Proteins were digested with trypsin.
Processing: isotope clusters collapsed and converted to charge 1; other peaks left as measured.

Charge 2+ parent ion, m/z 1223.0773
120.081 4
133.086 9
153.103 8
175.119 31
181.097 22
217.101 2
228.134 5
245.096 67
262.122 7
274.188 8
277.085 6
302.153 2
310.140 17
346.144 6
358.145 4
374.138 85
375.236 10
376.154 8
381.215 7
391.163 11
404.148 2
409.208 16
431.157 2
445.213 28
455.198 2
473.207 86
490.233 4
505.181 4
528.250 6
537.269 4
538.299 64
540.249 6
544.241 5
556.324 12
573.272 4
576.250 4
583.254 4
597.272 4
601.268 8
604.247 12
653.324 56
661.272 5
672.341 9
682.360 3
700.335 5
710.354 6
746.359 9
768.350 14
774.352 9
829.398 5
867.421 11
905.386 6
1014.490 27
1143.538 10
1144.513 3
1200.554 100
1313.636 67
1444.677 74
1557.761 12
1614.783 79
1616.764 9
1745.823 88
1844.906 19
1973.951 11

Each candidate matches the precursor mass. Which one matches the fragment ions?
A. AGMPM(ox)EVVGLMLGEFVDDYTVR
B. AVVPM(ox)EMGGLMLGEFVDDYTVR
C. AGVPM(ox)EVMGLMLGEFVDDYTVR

Chosen: C (AGVPM(ox)EVMGLMLGEFVDDYTVR). Totals of matched b and y ions: 14 for A, 15 for B and 20 for C.

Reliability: 0.99
Annotated peaks: 120.08 imm F | 175.12 y1 | 217.10 internal-PM(ox)-CO | 228.13 b3 | 245.10 internal-PM(ox) | 274.19 y2 | 277.09 internal-M(ox)E | 302.15 internal-MGL | 358.15 internal-M(ox)EV-H2O | 374.14 internal-PM(ox)E | 375.24 y3 | 376.15 internal-M(ox)EV | 473.21 internal-VPM(ox)E | 537.27 b6-CH4SO | 538.30 y4 | 573.27 a6 | 583.25 b6-H2O | 601.27 b6 | 604.25 internal-PM(ox)EVM | 653.32 y5 | 661.27 internal-PM(ox)EVMG | 672.34 a7 | 700.34 b7 | 768.35 y6 | 867.42 y7 | 1014.49 y8 | 1143.54 y9 | 1200.55 y10 | 1313.64 y11 | 1444.68 y12 | 1557.76 y13 | 1614.78 y14 | 1745.82 y15 | 1844.91 y16 | 1973.95 y17